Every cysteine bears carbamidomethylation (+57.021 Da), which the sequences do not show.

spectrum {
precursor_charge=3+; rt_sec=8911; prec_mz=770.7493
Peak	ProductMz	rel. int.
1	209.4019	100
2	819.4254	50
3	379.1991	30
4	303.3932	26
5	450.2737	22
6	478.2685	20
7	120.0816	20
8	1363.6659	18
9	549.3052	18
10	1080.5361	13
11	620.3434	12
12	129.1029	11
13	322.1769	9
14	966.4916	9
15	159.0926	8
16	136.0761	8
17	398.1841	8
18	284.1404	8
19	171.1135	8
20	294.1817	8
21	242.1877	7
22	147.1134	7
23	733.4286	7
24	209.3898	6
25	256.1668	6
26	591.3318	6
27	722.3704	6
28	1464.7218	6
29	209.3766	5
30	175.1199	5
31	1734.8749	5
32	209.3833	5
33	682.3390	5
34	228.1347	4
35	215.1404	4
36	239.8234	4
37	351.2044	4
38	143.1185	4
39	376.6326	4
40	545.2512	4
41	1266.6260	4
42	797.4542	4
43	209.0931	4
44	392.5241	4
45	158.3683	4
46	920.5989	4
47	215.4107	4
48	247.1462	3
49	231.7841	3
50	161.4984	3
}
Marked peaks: 175.1199 [y(1)], 591.3318 [y(5)], 722.3704 [y(6)], 819.4254 [y(7)], 966.4916 [y(8)], 1080.5361 [y(9)], 1266.6260 [y(10)], 1363.6659 [y(11)], 682.3390 [y(11)++], 1464.7218 [y(12)], 209.0931 [b(2)], 322.1769 [b(3)], 379.1991 [b(4)], 478.2685 [b(5)], 549.3052 [b(6)], 620.3434 [b(7)], 733.4286 [b(8)], 294.1817 [a(3)], 351.2044 [a(4)], 450.2737 [a(5)], 143.1185 [internal IG-CO], 171.1135 [internal IG], 215.1404 [internal IT], 228.1347 [internal GVA], 256.1668 [internal AAL], 284.1404 [internal PW], 398.1841 [internal PWN], 545.2512 [internal PWNF], 120.0816 [immonium F], 159.0926 [immonium W]
ID: (-17.03)-QPIGVAALITPWNFPMAMITR
Estimated probability: 99%
Mods: cyclisation to pyroglutamate on the N-terminus; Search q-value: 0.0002; Protein's organism: Drosophila melanogaster; Observed mass: 2309.226 Da

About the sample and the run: The material is from Drosophila melanogaster. The digesting enzyme was trypsin. Fragmented using HCD.